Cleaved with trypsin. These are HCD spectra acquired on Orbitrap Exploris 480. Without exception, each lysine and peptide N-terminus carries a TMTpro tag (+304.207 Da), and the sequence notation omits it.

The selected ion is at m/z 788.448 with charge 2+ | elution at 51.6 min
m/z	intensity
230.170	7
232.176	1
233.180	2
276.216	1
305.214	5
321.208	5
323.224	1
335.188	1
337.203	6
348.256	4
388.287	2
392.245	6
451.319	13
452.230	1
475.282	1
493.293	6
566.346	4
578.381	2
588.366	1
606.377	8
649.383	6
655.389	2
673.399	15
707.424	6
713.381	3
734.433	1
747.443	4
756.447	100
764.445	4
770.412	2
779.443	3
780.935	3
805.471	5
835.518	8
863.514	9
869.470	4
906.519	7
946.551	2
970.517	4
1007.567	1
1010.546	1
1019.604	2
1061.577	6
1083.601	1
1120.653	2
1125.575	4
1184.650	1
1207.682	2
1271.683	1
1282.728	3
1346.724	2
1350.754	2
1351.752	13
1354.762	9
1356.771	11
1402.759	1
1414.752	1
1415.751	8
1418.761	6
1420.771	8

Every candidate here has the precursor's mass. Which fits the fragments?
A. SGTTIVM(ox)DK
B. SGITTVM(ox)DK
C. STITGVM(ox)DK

Answer: C

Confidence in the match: 0.99
Peak labels:
m/z 451.32: y1
m/z 566.35: y2
m/z 713.38: y3
m/z 869.47: y5
m/z 970.52: y6
m/z 1083.60: y7
m/z 1184.65: y8
m/z 392.25: b1
m/z 493.29: b2
m/z 606.38: b3
m/z 707.42: b4
m/z 764.45: b5
m/z 863.51: b6
m/z 1010.55: b7
m/z 1125.58: b8
m/z 649.38: y3-CH4SO
m/z 805.47: y5-CH4SO
m/z 906.52: y6-CH4SO
m/z 1019.60: y7-CH4SO
m/z 1120.65: y8-CH4SO
m/z 475.28: b2-H2O
m/z 588.37: b3-H2O
m/z 946.55: b7-CH4SO
m/z 1061.58: b8-CH4SO
m/z 578.38: a3
m/z 835.52: a6
m/z 756.45: p-CH4SO^2
m/z 779.44: p-H2O^2
m/z 305.21: tag ion